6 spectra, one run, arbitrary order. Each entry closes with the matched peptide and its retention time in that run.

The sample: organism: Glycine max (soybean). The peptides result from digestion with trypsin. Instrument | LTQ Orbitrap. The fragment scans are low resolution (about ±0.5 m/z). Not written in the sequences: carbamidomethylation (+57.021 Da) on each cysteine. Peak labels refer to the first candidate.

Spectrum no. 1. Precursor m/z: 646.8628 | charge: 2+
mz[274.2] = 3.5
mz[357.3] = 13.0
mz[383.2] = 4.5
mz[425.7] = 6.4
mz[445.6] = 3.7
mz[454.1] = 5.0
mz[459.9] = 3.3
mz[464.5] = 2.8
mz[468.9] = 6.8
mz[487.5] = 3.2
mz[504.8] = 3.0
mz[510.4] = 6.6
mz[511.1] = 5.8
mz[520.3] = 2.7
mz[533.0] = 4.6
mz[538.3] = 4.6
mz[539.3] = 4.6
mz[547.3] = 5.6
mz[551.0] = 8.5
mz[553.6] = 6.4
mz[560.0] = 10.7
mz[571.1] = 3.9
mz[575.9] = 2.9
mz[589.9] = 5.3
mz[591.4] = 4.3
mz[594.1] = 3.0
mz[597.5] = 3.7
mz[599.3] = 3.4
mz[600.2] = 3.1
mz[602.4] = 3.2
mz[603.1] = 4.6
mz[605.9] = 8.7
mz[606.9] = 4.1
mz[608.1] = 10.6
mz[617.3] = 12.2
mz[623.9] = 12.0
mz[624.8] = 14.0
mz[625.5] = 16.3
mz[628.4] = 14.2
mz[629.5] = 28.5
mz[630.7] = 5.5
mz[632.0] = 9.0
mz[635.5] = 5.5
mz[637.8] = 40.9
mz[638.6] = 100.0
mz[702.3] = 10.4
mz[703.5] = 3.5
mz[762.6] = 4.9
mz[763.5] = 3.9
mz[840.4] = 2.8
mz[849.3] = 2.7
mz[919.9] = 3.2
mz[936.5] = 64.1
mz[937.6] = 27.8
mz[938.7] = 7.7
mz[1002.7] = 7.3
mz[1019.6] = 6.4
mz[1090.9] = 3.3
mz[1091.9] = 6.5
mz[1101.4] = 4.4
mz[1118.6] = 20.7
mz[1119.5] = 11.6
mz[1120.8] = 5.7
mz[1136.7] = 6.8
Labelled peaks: y2+ +VR 274.2 | y7+ 702.3 | y9+ +PH 936.5 | b3+ +VTR 357.3 | b5+ +PH 591.4 | b10+ 1019.6 | b11+ +V 1118.6 | b11++ 560.0 | y6-NH3+ 628.4 | prec-H2O++ 637.8 | y9+ M+1 937.6 | b11+ M+1 1119.5
Sequence: VTRPHGNSGIVR
Match confidence: very high, 99%
Eluted at 10.5 min

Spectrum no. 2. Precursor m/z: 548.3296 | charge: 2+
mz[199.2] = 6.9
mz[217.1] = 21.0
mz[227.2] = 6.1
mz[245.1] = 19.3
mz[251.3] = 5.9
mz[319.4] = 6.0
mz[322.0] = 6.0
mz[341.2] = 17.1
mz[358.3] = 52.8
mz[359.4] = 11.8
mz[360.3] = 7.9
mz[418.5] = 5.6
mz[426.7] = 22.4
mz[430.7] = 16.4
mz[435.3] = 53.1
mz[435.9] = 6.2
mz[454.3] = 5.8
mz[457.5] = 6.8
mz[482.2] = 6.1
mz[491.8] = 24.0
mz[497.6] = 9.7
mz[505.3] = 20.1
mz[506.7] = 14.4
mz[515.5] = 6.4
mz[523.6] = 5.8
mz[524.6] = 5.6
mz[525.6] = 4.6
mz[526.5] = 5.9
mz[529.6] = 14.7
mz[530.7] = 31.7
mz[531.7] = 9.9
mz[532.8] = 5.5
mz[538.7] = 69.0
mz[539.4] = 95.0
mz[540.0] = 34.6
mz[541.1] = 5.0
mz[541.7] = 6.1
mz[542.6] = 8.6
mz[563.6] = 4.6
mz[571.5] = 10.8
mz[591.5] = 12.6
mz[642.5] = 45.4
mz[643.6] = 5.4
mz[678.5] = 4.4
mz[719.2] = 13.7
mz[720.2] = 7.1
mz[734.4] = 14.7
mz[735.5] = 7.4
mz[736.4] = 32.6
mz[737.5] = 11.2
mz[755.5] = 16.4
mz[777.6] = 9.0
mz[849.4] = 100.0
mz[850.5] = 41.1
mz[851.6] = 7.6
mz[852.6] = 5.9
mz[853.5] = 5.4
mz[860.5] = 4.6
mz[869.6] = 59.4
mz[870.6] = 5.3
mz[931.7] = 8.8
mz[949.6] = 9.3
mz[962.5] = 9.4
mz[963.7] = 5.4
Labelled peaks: y3+ +ATK 319.4 | y5+ +SV 505.3 | y6+ +H 642.5 | y7+ +L 755.5 | y8+ +N 869.6 | y8++ 435.3 | y9++ +L 491.8 | b2+ +LL 227.2 | b3+ +N 341.2 | b4+ +L 454.3 | b5+ +H 591.5 | b6+ +S 678.5 | b7+ +V 777.6 | b9+ +AT 949.6 | b9-H2O+ 931.7 | a2+ 199.2 | prec-H2O++ 539.4 | y6+ M+1 643.6 | y8+ M+1 870.6
Sequence: LLNLHSVATK
Match confidence: very high, 99%
Eluted at 26.6 min

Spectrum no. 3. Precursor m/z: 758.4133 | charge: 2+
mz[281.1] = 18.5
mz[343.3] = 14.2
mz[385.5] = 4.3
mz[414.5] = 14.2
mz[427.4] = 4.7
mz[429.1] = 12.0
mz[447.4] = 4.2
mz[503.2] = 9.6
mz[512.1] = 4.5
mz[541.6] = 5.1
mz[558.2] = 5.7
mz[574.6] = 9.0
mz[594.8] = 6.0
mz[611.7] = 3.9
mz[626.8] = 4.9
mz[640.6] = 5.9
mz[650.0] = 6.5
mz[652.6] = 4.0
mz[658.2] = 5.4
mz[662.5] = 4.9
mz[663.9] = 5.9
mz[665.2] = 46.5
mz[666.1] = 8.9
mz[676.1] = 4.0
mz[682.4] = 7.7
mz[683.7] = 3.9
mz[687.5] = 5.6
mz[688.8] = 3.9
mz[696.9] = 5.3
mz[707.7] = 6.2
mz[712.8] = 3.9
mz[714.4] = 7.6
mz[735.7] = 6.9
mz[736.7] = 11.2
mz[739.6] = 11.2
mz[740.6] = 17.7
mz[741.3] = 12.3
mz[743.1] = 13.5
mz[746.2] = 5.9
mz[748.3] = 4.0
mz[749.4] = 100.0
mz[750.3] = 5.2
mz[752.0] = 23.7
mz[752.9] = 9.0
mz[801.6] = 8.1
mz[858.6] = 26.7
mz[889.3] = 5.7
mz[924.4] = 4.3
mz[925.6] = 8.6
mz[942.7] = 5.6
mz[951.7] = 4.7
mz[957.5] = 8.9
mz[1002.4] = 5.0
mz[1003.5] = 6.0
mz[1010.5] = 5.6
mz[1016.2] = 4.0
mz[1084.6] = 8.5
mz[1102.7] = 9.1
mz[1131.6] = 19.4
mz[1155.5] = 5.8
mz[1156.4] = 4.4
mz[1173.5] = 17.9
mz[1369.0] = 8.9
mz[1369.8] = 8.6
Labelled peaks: y3+ +PVK 343.3 | y4+ +A 414.5 | y5+ +C 574.6 | y6+ +L 687.5 | y7+ +N 801.6 | y8+ +G 858.6 | y9+ +V 957.5 | y11+ +SS 1131.6 | b4+ 385.5 | b10+ 942.7 | b11+ +C 1102.7 | b12+ +A 1173.5 | b7-H2O+ 640.6 | b10-NH3+ 925.6 | b11-H2O+ 1084.6 | prec-H2O++ 749.4
Sequence: TGLISSVGNLCAPVK
Match confidence: very high, 99%
Eluted at 41.9 min

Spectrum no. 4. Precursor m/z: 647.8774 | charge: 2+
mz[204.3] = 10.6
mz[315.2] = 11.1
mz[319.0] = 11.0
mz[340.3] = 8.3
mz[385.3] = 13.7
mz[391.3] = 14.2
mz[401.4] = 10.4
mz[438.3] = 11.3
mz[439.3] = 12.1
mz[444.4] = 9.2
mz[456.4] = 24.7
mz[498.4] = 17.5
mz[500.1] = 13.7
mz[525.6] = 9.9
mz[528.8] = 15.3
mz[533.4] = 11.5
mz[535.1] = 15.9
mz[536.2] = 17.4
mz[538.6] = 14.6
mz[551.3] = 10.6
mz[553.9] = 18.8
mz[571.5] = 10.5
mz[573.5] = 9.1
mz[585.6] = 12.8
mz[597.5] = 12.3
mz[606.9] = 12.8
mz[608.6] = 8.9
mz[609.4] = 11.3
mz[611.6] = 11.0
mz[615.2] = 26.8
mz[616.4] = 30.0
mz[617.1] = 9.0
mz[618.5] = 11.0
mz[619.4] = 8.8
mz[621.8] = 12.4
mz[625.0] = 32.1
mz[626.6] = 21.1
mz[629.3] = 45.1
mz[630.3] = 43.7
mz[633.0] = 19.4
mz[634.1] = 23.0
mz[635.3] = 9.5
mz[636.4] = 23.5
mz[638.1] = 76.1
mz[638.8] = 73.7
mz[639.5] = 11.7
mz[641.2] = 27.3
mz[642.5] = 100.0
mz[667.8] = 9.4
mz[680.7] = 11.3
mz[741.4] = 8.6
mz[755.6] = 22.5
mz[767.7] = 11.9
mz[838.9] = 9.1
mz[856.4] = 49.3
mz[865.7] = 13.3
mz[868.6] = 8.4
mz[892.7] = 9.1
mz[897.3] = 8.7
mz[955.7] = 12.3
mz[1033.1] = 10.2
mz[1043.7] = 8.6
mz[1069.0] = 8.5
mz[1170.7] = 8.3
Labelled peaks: y4+ 456.4 | y5+ +E 585.6 | y6+ +G 642.5 | y7+ +L 755.6 | y8+ +T 856.4 | y9+ +V 955.7 | y10++ +L 535.1 | b3+ +LLL 340.3 | y4-H2O+ 438.3 | b4+ or y4-NH3+ 439.3 | prec-H2O++ 638.8
Sequence: LLLVTLGEHGSR
Match confidence: very high, 99%
Eluted at 38.0 min

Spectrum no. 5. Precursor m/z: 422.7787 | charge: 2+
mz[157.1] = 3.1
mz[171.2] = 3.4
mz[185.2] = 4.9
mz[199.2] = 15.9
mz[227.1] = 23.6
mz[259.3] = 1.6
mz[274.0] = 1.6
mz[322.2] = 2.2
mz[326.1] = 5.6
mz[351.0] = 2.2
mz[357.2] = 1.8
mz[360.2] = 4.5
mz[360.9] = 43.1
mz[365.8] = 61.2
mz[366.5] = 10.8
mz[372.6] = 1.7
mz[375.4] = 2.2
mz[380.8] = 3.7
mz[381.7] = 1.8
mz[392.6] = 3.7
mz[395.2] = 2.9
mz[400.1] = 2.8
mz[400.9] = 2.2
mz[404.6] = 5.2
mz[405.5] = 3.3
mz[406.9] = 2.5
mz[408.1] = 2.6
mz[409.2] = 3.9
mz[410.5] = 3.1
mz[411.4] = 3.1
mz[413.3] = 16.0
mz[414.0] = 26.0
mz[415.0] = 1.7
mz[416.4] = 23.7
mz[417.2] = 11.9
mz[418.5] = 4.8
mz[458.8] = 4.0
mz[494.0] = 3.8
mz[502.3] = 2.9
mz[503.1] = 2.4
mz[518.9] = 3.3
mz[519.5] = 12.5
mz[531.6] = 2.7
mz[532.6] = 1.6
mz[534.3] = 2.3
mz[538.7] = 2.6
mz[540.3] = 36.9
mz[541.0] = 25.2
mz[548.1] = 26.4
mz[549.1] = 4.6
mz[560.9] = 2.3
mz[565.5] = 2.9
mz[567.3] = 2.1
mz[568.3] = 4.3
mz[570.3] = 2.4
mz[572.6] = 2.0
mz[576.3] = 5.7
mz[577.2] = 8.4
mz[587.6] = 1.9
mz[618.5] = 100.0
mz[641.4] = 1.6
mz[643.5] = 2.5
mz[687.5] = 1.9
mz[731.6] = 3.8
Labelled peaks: y5+ 519.5 | y6+ +V 618.5 | y7+ +L 731.6 | y7++ 366.5 | b2+ +LL 227.1 | b3+ +V 326.1 | b5+ +TI 540.3 | b6+ +T 641.4 | y5-NH3+ 502.3 | b4-H2O+ 409.2 | a2+ 199.2 | prec-H2O++ 414.0
Sequence: LLVTITGK
Match confidence: high, 95%
Eluted at 31.4 min

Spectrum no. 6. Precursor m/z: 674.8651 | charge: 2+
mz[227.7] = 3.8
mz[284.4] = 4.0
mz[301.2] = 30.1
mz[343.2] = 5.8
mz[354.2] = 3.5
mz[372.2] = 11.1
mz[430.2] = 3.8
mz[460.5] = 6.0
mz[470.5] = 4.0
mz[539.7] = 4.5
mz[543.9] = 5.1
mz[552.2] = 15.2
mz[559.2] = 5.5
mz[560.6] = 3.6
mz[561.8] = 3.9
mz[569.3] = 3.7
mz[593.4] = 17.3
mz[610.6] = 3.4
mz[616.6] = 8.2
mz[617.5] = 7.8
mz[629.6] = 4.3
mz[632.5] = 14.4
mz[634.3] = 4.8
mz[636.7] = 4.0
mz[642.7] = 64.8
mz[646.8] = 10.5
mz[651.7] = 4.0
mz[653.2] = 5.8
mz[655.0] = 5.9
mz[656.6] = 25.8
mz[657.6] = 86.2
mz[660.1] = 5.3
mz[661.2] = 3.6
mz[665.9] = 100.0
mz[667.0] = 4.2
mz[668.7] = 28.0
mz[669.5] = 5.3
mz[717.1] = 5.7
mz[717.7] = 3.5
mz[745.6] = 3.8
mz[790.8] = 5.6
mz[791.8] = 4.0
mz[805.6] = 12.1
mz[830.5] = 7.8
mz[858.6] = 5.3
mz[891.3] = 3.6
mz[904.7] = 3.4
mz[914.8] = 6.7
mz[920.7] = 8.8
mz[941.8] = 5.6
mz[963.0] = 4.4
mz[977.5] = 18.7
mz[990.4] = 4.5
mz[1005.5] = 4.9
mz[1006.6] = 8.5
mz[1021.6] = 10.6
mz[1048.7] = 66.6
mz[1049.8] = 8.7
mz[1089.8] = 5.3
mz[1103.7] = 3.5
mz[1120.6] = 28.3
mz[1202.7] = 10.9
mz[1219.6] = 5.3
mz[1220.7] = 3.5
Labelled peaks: y4+ 430.2 | y8+ 830.5 | y9+ +F 977.5 | y10+ +A 1048.7 | y11++ +H 593.4 | b2+ +YH 301.2 | b3+ +A 372.2 | b5+ +FL 632.5 | b9+ 990.4 | b11+ +VI 1202.7 | b3-H2O+ 354.2 | prec-H2O++ 665.9 | y10+ M+1 1049.8
Sequence: YHAFLASEAVIK
Match confidence: very high, 99%
Eluted at 35.4 min